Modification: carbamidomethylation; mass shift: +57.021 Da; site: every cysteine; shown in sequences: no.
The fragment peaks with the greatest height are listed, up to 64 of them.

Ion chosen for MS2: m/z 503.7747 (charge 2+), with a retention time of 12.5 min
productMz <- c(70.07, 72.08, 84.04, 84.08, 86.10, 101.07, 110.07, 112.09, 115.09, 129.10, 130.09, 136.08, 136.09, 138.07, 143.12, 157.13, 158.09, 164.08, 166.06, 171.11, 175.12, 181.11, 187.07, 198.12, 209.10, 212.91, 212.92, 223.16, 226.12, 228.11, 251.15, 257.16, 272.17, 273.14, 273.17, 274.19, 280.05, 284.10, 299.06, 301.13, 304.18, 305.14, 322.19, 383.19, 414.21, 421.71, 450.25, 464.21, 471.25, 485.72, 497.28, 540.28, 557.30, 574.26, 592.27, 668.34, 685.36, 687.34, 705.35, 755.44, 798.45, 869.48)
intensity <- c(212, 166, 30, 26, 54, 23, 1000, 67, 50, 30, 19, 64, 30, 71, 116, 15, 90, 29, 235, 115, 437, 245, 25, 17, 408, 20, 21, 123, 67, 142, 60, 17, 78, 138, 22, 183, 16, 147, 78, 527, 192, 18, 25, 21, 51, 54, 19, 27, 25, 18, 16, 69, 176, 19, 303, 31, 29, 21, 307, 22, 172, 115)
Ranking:
#1 HALQPGEVR: 99%
Molecular formula: C43H71N15O13 | Monoisotopic mass: 1005.5356 Da | Explained intensity: 56% | From protein: Acyl-coenzyme A dehydrogenase (fadE, N0BD18) | Location: 704-712
Labelled peaks: y1 (175.12), y2 (274.19), y5 (557.30), y6 (685.36), y7 (798.45), y8 (869.48), b2 (209.10), b3 (322.19), b4 (450.25), y1-17 (158.09), y2-17 (257.16), y5-17 (540.28), y6-17 (668.34), b3-18 (304.18), a2 (181.11), internal GE (187.07), internal QP-28 (198.12), internal QP (226.12), internal PGEV (383.19), Imm-P (70.07), Imm-V (72.08), Imm-E-18 (84.04), Imm-L/I (86.10), Imm-Q (101.07), Imm-H (110.07), Imm-R-17 (112.09)

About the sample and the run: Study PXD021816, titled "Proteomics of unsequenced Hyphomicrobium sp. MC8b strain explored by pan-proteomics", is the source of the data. In terms of species, the sample is from Hyphomicrobium sp. MC8b. The sample: strain: MC8b; material: cells; medium: mineral minimal medium; time: exponential phase; genome: PRJEB40967. The enzyme used for digestion was trypsin. Instrument | Q Exactive HF.